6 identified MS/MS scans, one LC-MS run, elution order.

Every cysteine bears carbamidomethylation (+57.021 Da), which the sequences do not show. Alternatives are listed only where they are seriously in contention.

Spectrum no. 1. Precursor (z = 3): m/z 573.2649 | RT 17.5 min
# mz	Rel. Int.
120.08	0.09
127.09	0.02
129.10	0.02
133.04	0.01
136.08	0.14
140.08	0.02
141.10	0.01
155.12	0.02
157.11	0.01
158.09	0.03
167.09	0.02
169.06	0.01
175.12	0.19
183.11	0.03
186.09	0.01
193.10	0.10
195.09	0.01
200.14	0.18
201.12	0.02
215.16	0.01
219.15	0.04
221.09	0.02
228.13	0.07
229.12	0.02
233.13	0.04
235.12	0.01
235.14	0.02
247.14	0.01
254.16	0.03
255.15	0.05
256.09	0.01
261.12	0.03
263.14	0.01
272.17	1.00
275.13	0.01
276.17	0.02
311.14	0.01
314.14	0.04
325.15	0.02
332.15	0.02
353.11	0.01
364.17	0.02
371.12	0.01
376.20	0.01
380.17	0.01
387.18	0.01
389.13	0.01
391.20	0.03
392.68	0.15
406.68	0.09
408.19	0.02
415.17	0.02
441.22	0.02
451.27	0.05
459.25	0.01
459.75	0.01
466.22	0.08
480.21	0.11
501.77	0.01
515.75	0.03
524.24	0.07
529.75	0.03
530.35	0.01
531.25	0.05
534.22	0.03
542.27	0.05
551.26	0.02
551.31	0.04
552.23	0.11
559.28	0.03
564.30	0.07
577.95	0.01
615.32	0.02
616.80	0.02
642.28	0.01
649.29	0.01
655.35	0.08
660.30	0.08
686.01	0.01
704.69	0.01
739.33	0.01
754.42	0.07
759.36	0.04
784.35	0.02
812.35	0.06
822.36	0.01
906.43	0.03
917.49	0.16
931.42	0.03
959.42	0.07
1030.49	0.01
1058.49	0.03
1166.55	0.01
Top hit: GYGHHPYFVEGSDPR
Confidence: confident
Backbone bonds with an ion: 10 of 14
Residues whose order the peaks leave open: G1-Y2, G3-H4, G11-D13
Assigned peaks: 120.08 -> Imm-F | 136.08 -> Imm-Y | 157.11 -> y1-18 | 158.09 -> y1-17 | 167.09 -> int(GH-28) | 175.12 -> y1 | 193.10 -> a2 | 195.09 -> int(GH) | 201.12 -> int(VE-28) | 219.15 -> int(FV-28) | 221.09 -> b2 | 229.12 -> int(VE) | 233.13 -> int(PY-28) | 235.12 -> int(HP) | 247.14 -> int(FV) | 254.16 -> y2-18 | 255.15 -> y2-17 | 261.12 -> int(PY) | 272.17 -> y2 | 275.13 -> int(HH) | 311.14 -> int(YF) | 325.15 -> b6(2+) | 332.15 -> int(GHH) | 387.18 -> a4 | 389.13 -> int(EGSD) | 406.68 -> b7(2+) | 408.19 -> int(PYF) | 415.17 -> b4 | 480.21 -> b8(2+) | 524.24 -> a5 | 529.75 -> b9(2+) | 531.25 -> y5 | 534.22 -> b5-18 | 552.23 -> b5 | 642.28 -> y6-18 | 649.29 -> b6 | 660.30 -> y6 | 759.36 -> y7 | 784.35 -> a7 | 812.35 -> b7 | 906.43 -> y8 | 931.42 -> a8 | 959.42 -> b8 | 1030.49 -> a9 | 1058.49 -> b9 | 1166.55 -> y10

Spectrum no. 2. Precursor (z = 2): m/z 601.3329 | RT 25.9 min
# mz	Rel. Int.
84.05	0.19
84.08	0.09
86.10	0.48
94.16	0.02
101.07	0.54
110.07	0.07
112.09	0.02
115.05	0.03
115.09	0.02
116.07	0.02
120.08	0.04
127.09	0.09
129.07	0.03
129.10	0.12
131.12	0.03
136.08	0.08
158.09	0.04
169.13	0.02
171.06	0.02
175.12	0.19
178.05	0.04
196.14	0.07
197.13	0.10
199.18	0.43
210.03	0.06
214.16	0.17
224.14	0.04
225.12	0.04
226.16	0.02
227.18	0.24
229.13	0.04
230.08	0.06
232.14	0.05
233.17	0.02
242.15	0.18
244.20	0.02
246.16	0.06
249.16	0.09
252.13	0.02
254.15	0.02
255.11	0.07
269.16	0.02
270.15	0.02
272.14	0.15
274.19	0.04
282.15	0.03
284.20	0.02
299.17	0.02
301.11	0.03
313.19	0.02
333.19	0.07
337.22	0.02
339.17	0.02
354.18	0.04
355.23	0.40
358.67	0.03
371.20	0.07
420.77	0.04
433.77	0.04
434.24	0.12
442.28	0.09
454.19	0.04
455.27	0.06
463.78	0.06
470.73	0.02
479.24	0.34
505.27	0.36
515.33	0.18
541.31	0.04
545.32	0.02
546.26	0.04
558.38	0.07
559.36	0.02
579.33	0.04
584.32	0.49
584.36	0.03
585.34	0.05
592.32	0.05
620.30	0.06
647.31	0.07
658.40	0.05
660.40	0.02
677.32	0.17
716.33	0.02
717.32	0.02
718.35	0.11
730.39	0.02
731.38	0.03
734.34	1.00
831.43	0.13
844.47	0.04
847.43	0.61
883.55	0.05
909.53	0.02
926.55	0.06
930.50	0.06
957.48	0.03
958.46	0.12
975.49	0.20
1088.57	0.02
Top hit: LLQIGGDATTGR
Confidence: confident
Backbone bonds with an ion: 11 of 11
Residues whose order the peaks leave open: none
Assigned peaks: 84.05 -> Imm-Q-17 | 86.10 -> Imm-L/I | 101.07 -> Imm-Q | 112.09 -> Imm-R-17 | 115.05 -> int(GG) | 158.09 -> y1-17 | 175.12 -> y1 | 199.18 -> a2 | 214.16 -> int(LQ-28) | 227.18 -> b2 | 230.08 -> int(GGD) | 232.14 -> y2 | 242.15 -> int(LQ) | 299.17 -> int(QIG) | 301.11 -> int(GGDA) | 333.19 -> y3 | 337.22 -> b3-18 | 339.17 -> y7(2+) | 355.23 -> b3 | 358.67 -> y8-18(2+) | 434.24 -> y4 | 479.24 -> y10-18(2+) | 505.27 -> y5 | 620.30 -> y6 | 677.32 -> y7 | 716.33 -> y8-18 | 717.32 -> y8-17 | 734.34 -> y8 | 847.43 -> y9 | 957.48 -> y10-18 | 958.46 -> y10-17 | 975.49 -> y10 | 1088.57 -> y11

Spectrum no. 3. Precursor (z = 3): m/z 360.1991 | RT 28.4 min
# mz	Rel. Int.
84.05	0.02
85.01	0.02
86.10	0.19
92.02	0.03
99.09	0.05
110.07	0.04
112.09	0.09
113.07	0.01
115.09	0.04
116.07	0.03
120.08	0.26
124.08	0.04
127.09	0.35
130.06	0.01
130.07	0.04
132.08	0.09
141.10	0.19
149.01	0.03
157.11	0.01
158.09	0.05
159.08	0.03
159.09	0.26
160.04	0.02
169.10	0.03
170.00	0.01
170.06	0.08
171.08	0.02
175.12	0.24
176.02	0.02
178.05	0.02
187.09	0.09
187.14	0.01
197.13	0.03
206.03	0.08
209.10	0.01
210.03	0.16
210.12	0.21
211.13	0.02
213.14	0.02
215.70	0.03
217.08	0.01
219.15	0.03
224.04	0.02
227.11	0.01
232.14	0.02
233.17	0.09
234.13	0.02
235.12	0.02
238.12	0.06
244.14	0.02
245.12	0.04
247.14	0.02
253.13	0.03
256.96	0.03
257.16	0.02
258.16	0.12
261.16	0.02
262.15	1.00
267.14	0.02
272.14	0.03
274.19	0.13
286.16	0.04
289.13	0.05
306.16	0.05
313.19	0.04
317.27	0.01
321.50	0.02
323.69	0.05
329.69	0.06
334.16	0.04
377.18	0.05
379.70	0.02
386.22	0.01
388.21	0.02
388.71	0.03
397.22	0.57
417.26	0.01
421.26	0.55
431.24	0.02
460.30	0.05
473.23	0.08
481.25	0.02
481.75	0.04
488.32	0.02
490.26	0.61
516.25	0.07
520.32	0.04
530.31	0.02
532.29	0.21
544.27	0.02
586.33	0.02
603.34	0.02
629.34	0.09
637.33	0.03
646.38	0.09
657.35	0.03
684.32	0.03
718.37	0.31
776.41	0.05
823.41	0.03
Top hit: VWFIRDSR
Confidence: confident
Backbone bonds with an ion: 7 of 7
Residues whose order the peaks leave open: none
Assigned peaks: 86.10 -> Imm-L/I | 112.09 -> Imm-R-17 | 120.08 -> Imm-F | 157.11 -> y1-18 | 158.09 -> y1-17 | 159.09 -> Imm-W | 175.12 -> y1 | 233.17 -> int(FI-28) | 244.14 -> y2-18 | 245.12 -> y2-17 | 258.16 -> a2 | 261.16 -> int(FI) | 262.15 -> y2 | 267.14 -> y4(2+) | 272.14 -> int(RD) | 286.16 -> b2 | 306.16 -> int(WF-28) | 323.69 -> y5(2+) | 334.16 -> int(WF) | 377.18 -> y3 | 388.21 -> y6-18(2+) | 388.71 -> y6-17(2+) | 397.22 -> y6(2+) | 417.26 -> int(FIR) | 481.25 -> y7-18(2+) | 481.75 -> y7-17(2+) | 490.26 -> y7(2+) | 516.25 -> y4-17 | 532.29 -> int(FIRD) | 603.34 -> int(WFIR) | 629.34 -> y5-17 | 776.41 -> y6-17

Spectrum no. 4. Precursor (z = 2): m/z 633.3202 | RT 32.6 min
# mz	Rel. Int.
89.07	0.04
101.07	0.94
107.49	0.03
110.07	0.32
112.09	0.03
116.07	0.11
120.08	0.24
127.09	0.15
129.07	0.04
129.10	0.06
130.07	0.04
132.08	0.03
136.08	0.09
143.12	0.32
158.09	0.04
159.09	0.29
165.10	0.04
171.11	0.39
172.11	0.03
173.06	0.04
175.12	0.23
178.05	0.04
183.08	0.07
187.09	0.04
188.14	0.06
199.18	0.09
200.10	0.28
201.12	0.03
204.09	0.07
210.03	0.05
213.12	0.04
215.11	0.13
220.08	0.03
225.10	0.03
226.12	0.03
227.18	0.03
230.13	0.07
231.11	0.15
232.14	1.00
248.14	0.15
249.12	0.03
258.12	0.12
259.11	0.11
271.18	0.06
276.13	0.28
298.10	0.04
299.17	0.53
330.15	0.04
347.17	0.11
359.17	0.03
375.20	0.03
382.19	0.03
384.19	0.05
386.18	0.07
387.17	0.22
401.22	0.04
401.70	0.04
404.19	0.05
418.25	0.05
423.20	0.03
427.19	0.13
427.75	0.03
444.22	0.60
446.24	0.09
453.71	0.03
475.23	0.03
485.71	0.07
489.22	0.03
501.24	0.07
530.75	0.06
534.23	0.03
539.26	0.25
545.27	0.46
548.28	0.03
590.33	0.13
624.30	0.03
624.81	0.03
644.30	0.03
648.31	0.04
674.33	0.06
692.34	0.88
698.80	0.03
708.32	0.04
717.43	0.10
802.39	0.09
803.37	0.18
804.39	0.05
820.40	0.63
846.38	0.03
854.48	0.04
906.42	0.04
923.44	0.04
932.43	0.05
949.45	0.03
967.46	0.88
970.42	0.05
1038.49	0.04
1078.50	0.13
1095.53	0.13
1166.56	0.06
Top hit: VAQFQFTPDGR
Confidence: confident
Backbone bonds with an ion: 10 of 10
Residues whose order the peaks leave open: none
Assigned peaks: 101.07 -> Imm-Q | 112.09 -> Imm-R-17 | 120.08 -> Imm-F | 143.12 -> a2 | 158.09 -> y1-17 | 171.11 -> b2 | 172.11 -> int(AQ-28) | 173.06 -> int(DG) | 175.12 -> y1 | 200.10 -> int(AQ) | 215.11 -> y2-17 | 231.11 -> int(FT-18) | 232.14 -> y2 | 248.14 -> int(QF-28) | 249.12 -> int(FT) | 271.18 -> a3 | 276.13 -> int(QF) | 299.17 -> b3 | 330.15 -> y3-17 | 347.17 -> y3 | 401.70 -> y7-18(2+) | 404.19 -> int(QFQ) | 418.25 -> a4 | 423.20 -> int(FQF) | 427.19 -> y4-17 | 444.22 -> y4 | 446.24 -> b4 | 475.23 -> y8-18(2+) | 539.26 -> y9-18(2+) | 545.27 -> y5 | 624.81 -> p-17(2+) | 674.33 -> y6-18 | 692.34 -> y6 | 802.39 -> y7-18 | 803.37 -> y7-17 | 820.40 -> y7 | 949.45 -> y8-18 | 967.46 -> y8 | 1078.50 -> y9-17 | 1095.53 -> y9 | 1166.56 -> y10

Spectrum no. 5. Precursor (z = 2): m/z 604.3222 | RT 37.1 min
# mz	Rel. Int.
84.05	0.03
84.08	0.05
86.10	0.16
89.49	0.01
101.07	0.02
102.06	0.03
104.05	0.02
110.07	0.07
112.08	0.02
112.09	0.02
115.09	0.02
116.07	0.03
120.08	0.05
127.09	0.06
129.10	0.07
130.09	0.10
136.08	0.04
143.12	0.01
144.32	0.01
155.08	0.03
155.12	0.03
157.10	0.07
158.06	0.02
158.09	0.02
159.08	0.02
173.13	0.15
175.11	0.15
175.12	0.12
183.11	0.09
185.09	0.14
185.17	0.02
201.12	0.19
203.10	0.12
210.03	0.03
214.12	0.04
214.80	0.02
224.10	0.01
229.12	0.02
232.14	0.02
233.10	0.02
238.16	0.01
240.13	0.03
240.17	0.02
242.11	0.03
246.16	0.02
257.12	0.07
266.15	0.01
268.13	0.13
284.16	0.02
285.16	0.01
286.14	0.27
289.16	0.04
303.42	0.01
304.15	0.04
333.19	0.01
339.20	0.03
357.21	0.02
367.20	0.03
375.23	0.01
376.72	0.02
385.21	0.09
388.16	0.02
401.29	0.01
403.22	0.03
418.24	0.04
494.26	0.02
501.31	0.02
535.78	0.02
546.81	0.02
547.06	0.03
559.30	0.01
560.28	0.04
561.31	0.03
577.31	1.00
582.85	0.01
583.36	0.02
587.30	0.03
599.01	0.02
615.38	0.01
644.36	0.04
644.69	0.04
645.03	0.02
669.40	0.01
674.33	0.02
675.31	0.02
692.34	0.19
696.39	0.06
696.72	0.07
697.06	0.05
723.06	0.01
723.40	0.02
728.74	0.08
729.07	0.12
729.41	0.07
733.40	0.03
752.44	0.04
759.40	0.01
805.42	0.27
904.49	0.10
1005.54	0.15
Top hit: TTTVIDPFTGR
Confidence: confident
Backbone bonds with an ion: 8 of 10
Residues whose order the peaks leave open: P7-F8
Assigned peaks: 86.10 -> Imm-L/I | 112.09 -> Imm-R-17 | 120.08 -> Imm-F | 158.09 -> y1-17 | 159.08 -> int(TG) | 173.13 -> int(TV-28) | 175.11 -> a2 | 175.12 -> y1 | 183.11 -> int(TV-18) | 185.09 -> b2-18 | 201.12 -> int(TV) | 203.10 -> b2 | 229.12 -> int(ID) | 232.14 -> y2 | 286.14 -> b3-18 | 289.16 -> y5(2+) | 304.15 -> b3 | 333.19 -> y3 | 375.23 -> a4 | 385.21 -> b4-18 | 403.22 -> b4 | 494.26 -> y9-18(2+) | 559.30 -> y5-18 | 560.28 -> y5-17 | 577.31 -> y5 | 674.33 -> y6-18 | 675.31 -> y6-17 | 692.34 -> y6 | 805.42 -> y7 | 904.49 -> y8 | 1005.54 -> y9

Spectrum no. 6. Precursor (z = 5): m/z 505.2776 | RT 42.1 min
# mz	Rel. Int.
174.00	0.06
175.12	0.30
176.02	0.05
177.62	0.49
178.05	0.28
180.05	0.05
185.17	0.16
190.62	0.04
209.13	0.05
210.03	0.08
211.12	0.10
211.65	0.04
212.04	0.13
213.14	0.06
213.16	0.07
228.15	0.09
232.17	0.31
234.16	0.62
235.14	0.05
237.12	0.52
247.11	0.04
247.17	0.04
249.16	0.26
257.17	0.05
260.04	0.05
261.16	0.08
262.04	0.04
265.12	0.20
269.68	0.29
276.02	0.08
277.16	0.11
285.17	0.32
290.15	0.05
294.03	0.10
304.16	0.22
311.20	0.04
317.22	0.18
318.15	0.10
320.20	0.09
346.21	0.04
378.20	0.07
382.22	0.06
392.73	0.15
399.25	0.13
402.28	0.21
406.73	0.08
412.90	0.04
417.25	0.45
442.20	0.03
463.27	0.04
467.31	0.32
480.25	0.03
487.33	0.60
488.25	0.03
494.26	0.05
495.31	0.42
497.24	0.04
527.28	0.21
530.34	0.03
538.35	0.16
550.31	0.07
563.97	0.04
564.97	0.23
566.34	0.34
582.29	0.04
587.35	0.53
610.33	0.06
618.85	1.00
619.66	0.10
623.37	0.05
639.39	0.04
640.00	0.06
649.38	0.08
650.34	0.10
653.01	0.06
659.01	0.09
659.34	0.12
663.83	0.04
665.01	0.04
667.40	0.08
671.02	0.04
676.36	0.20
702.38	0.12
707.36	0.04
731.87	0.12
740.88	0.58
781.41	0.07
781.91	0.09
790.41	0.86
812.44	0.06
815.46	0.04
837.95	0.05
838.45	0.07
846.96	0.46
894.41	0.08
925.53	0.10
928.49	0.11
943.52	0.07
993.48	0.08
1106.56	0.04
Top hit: ARGPIATYLVEDHRQLDGLLER
Confidence: confident
Backbone bonds with an ion: 19 of 21
Residues whose order the peaks leave open: A1-R2, L9-V10
Assigned peaks: 175.12 -> y1 | 185.17 -> int(LV-28) | 209.13 -> y3(2+) | 211.12 -> b2-17 | 213.16 -> int(LV) | 228.15 -> b2 | 237.12 -> int(TY-28) | 247.11 -> int(TY-18) | 249.16 -> int(YL-28) | 257.17 -> a3 | 265.12 -> int(TY) | 277.16 -> int(YL) | 285.17 -> b3 | 304.16 -> y2 | 378.20 -> int(TYL) | 382.22 -> b4 | 406.73 -> b8-18(2+) | 412.90 -> y10(3+) | 417.25 -> y3 | 463.27 -> b9-18(2+) | 467.31 -> a5 | 494.26 -> y12(3+) | 495.31 -> b5 | 527.28 -> b14(3+) | 530.34 -> y4 | 538.35 -> a6 | 550.31 -> y9(2+) | 564.97 -> y14(3+) | 566.34 -> b6 | 587.35 -> y5 | 610.33 -> y10-17(2+) | 618.85 -> y10(2+) | 639.39 -> a7 | 649.38 -> b7-18 | 653.01 -> y16(3+) | 665.01 -> b18(3+) | 667.40 -> b7 | 676.36 -> y11(2+) | 702.38 -> y6 | 731.87 -> y12-18(2+) | 740.88 -> y12(2+) | 781.41 -> b14-18(2+) | 781.91 -> b14-17(2+) | 790.41 -> b14(2+) | 812.44 -> b8-18 | 815.46 -> y7 | 837.95 -> y14-18(2+) | 838.45 -> y14-17(2+) | 846.96 -> y14(2+) | 925.53 -> b9-18 | 928.49 -> y15(2+)

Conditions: Source organism: Candidatus Nitrospira inopinata. The proteins were cleaved with trypsin. Instrument: Q Exactive HF; fragmentation: HCD.